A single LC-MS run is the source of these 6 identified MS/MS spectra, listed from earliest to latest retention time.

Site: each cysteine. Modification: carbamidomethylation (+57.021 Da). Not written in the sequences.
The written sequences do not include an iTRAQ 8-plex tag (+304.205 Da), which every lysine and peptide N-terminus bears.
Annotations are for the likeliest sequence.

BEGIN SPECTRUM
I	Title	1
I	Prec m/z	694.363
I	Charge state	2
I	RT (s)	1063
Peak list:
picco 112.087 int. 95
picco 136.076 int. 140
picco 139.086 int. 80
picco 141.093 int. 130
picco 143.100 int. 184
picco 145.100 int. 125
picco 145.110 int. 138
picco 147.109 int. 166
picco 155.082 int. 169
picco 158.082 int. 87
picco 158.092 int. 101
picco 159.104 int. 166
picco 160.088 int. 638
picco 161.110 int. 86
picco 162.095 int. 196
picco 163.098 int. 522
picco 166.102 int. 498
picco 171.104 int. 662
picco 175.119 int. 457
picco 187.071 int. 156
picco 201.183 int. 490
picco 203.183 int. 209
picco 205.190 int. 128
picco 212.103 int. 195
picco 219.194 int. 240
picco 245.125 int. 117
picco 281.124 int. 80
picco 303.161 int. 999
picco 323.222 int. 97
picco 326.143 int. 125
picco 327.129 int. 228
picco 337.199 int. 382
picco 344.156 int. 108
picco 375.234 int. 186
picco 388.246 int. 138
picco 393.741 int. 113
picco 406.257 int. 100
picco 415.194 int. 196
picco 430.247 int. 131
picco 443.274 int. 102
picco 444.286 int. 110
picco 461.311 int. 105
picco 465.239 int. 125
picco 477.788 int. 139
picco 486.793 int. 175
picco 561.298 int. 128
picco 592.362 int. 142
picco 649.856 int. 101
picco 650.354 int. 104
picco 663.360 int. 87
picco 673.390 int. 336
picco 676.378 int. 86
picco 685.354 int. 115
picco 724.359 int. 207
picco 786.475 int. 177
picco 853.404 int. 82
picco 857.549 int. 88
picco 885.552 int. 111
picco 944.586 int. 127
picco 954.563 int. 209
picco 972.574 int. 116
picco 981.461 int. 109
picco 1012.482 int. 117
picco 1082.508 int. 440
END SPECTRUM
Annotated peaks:
  175.12 y1
  375.23 y3
  561.30 y5
  724.36 y6
  853.40 y7
  981.46 y8
  406.26 b1
  663.36 b3
  1012.48 b6
  158.09 y1-NH3
  245.13 y2-NH3
  685.35 parent-NH3++
  112.09 imm(R-NH3)
  136.08 imm(Y)
Rank 1: TQEYGEISR isolated at M+1, probability 99%
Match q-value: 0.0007 | Organism: Microcystis aeruginosa | Order taken from the database: G5-E6, I7-S8

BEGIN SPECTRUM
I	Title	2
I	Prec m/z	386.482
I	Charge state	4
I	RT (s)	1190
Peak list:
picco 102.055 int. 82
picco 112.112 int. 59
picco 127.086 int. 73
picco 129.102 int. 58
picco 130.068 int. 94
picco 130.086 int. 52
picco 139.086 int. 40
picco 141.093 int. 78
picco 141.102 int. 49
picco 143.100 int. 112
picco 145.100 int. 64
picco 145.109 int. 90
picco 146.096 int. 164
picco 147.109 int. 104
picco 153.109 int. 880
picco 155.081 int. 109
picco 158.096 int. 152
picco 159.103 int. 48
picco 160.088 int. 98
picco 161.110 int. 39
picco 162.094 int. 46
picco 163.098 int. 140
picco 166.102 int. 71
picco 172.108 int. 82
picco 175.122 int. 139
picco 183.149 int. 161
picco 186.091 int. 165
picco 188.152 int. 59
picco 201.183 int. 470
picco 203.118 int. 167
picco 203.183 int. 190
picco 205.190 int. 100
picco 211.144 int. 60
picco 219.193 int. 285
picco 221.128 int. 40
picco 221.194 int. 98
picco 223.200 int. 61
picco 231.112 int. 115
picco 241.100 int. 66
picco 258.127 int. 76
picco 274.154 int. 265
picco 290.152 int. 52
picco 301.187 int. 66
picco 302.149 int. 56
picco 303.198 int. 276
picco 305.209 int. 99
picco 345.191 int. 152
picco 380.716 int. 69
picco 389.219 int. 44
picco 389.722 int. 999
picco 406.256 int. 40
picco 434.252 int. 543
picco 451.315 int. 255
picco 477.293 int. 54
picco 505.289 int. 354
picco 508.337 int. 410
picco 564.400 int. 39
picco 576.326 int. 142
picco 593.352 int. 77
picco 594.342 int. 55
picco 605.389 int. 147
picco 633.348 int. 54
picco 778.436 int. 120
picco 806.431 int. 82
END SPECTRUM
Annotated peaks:
  451.32 y1
  508.34 y2
  605.39 y3
  303.20 y3++
  434.25 b1
  505.29 b2
  576.33 b3
  806.43 b5-H2O
  406.26 a1
  477.29 a2
  102.06 imm(E)
  305.21 cleaved tag
Rank 1: EAATFIPGK isolated at M+1, probability 99%
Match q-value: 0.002 | Organism: Microcystis aeruginosa | Order taken from the database: T4-I6

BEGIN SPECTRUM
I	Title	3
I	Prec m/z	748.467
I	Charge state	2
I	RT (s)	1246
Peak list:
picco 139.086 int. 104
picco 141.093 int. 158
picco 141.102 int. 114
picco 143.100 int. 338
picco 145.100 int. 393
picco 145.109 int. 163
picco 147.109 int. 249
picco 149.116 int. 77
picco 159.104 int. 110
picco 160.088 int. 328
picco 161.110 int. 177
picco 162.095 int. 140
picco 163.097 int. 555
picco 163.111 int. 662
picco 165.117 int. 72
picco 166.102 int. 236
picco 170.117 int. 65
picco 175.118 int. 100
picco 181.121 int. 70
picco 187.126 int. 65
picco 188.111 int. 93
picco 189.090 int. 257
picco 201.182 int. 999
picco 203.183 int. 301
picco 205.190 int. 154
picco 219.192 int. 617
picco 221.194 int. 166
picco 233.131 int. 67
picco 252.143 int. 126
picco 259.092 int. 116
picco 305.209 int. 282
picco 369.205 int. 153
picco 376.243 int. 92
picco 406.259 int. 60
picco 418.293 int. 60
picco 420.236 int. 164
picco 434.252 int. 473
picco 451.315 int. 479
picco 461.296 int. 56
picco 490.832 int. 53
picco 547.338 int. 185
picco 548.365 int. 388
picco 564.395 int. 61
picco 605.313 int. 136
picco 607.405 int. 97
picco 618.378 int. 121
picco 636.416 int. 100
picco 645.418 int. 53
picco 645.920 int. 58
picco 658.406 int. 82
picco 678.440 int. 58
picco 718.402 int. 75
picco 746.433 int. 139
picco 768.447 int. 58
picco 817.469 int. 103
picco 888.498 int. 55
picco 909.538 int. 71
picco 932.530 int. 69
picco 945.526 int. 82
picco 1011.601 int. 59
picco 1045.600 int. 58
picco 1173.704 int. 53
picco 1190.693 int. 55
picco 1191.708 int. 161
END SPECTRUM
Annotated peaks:
  451.32 y1
  607.41 y3
  678.44 y4
  434.25 b1
  547.34 b2
  618.38 b3
  746.43 b4
  817.47 b5
  888.50 b6
  945.53 b7
  406.26 a1
  305.21 cleaved tag
Rank 1: EIAQAAGVK isolated at M+1, probability 90%
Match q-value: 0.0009 | Order taken from the database: none

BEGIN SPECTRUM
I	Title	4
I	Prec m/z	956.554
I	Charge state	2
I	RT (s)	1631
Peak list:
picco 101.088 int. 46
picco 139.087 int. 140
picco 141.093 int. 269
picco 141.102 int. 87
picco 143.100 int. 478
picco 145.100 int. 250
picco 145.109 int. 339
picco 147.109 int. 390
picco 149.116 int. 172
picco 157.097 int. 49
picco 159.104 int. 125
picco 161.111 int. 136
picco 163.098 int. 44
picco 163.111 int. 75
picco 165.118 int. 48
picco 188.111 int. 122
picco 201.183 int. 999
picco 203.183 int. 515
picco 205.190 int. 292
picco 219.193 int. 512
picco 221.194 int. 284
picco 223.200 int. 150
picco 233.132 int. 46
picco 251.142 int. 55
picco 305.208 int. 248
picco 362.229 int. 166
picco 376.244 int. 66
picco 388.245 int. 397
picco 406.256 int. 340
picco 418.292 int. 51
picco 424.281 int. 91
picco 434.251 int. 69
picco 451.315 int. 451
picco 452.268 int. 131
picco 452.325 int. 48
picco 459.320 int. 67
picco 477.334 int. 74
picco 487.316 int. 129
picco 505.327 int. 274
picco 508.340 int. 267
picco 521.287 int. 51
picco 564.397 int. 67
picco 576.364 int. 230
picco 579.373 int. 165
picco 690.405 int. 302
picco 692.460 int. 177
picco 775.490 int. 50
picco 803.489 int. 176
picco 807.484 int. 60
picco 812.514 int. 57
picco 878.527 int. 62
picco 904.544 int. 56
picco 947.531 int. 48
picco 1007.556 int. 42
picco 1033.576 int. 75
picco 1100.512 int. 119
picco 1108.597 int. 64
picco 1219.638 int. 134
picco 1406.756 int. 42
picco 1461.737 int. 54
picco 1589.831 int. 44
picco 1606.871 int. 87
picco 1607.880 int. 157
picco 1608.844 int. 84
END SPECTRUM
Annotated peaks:
  451.32 y1
  508.34 y2
  579.37 y3
  692.46 y4
  807.48 y5
  878.53 y6
  1007.56 y7
  1108.60 y8
  1406.76 y11
  406.26 b1
  505.33 b2
  576.36 b3
  690.41 b4
  803.49 b5
  904.54 b6
  1033.58 b7
  1219.64 b9
  487.32 b2-H2O
  477.33 a2
  775.49 a5
  947.53 parent-NH3++
  305.21 cleaved tag
Rank 1: TVANLTEADLAGK isolated at M+1, probability 99%
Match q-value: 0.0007 | Organism: Microcystis aeruginosa | Order taken from the database: none

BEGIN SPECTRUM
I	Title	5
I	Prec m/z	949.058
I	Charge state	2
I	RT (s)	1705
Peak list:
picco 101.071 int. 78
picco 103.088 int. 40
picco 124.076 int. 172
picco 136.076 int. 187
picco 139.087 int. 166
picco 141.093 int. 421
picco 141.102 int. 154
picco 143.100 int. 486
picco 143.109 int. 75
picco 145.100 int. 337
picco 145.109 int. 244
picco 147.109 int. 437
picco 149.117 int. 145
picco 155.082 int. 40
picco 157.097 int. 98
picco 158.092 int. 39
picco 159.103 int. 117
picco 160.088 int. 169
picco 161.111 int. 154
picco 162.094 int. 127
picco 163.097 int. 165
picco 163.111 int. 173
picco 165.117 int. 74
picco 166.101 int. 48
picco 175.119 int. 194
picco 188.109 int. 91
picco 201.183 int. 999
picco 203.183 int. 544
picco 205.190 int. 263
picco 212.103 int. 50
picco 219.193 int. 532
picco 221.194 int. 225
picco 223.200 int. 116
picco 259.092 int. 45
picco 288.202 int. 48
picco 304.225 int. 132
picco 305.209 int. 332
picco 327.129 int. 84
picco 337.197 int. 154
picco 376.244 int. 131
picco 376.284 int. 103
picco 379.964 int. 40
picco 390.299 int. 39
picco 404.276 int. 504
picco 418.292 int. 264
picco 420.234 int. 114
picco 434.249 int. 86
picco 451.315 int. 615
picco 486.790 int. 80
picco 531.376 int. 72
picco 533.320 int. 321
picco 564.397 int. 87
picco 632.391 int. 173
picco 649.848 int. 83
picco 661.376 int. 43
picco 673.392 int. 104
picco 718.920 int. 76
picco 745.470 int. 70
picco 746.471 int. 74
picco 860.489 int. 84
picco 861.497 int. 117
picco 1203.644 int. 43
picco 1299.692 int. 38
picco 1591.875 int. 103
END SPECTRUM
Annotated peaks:
  451.32 y1
  564.40 y2
  418.29 b1
  533.32 b2
  632.39 b3
  745.47 b4
  860.49 b5
  673.39 y9-H2O++
  390.30 a1
  305.21 cleaved tag
  746.47 b4 isotope
  861.50 b5 isotope
Rank 1: LDVLDTLEEIK isolated at M+1, probability 99%
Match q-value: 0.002 | Organism: Microcystis aeruginosa | Order taken from the database: T6-E9

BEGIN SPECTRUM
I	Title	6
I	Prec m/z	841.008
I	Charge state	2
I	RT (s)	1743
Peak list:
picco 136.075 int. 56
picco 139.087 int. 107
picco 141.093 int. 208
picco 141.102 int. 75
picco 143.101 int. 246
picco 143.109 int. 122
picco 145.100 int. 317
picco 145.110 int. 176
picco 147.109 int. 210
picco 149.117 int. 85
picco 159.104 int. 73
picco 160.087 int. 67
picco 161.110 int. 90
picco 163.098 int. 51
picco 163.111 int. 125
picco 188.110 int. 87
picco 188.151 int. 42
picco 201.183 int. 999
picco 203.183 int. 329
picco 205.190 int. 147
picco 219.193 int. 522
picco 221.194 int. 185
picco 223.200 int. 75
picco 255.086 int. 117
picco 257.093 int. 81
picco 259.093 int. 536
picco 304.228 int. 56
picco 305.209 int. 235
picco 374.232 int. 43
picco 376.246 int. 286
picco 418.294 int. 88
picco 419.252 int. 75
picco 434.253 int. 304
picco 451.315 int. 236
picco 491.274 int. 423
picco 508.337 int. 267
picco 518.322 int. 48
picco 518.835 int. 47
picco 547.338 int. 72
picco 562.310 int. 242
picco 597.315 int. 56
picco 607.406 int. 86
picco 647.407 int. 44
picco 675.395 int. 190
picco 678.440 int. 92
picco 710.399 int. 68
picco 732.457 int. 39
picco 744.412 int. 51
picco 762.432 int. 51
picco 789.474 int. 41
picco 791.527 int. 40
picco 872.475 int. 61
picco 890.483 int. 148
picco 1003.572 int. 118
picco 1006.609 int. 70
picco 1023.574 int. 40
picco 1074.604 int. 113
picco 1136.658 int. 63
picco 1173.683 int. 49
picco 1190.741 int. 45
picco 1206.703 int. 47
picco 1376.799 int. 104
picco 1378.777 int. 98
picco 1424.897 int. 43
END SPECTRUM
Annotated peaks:
  451.32 y1
  508.34 y2
  607.41 y3
  678.44 y4
  791.53 y5
  1006.61 y7
  1190.74 y9
  376.25 b1
  491.27 b2
  562.31 b3
  675.40 b4
  762.43 b5
  890.48 b6
  1003.57 b7
  1074.60 b8
  1173.68 b9
  744.41 b5-H2O
  872.48 b6-H2O
  305.21 cleaved tag
Rank 1: AN(deam)AISQLAVGK, probability 99%
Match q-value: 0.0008 | Organism: Microcystis aeruginosa | Order taken from the database: none

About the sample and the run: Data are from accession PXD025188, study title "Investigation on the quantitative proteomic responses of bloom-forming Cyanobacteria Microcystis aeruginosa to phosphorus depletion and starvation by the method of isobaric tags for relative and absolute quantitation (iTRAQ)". Source species: Microcystis aeruginosa. Cells ground in liquid nitrogen, TCA/acetone precipitation, SDT lysis, FASP trypsin digestion, 8-plex iTRAQ labelling, pooled, SCX fractionation into 15 fractions, C18 nanoLC-MS/MS (60 min) on Q Exactive, positive mode, top-10 HCD. Sample details: strain: FACHB-905; material: cells; medium: BG-11 with varied phosphorus; time: 7 days; mixed conditions: phosphorus 5.4 mg/L (2 replicates), 0.054 mg/L (3 replicates), 0 mg/L (3 replicates); fraction: SCX fraction 6. enzyme=trypsin. Data were collected with HCD fragmentation on Q Exactive HF.